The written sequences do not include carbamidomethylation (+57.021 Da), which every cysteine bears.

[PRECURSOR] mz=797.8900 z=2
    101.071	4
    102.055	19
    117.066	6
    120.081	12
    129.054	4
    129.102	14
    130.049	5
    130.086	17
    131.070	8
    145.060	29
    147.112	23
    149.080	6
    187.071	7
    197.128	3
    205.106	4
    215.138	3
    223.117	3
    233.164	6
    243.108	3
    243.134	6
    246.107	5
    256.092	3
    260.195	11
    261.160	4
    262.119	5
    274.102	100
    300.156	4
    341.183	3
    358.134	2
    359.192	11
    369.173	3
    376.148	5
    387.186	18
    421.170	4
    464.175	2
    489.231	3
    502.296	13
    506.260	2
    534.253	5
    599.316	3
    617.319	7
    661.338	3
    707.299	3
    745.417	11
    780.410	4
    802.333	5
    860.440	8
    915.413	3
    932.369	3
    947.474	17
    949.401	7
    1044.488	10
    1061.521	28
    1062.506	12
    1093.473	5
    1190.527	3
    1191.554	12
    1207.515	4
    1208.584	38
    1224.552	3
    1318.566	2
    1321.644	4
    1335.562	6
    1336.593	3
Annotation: b3 274.102, y10 1208.584, b2 145.060, y9 1061.521, y1 147.112, imm. E 102.055, b4 387.186, y8 947.474, y1-NH3 130.086, y1-H2O 129.102, y4 502.296, y10-NH3 1191.554, imm. F 120.081, y6 745.417, a4 359.192, y2 260.195, y9-NH3 1044.488, y7 860.440, y5 617.319, internal GE 187.071, internal EI 243.134, a2 117.066, internal IF-CO 233.164, a3 246.107, internal FN 262.119, b10 1093.473, b5 534.253, imm. Q 101.071, internal IF 261.160, internal GEI 300.156, b11 1207.515, b3-H2O 256.092, internal EI-CO 215.138, y5-H2O 599.316, y11++ 661.338, internal NQ 243.108, b4-H2O 369.173, internal DNQ 358.134, internal FNSD 464.175, a5 506.260
Putative peptide: SGEIFNSDKDNQIK
Confidence in the match: 0.99
Chemical formula: C67H107N19O26; Calculated monoisotopic mass: 1593.7635 Da; Precursor mass error: +1.2 ppm; Matched intensity: 82%; Bond coverage: 12 of 13; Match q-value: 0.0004; Protein's organism: Homo sapiens; Precursor neutral mass: 1593.765 Da

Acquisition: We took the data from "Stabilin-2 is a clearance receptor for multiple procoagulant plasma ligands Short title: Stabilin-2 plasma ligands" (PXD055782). Source organism: Homo sapiens. Experimental condition: material: cultured cells incubated with human plasma; treatment: human plasma and biotin (TurboID proximity labeling); extract: streptavidin pull-down of biotinylated proteins. enzyme=trypsin. Fragment spectra were generated by HCD and measured on Q Exactive.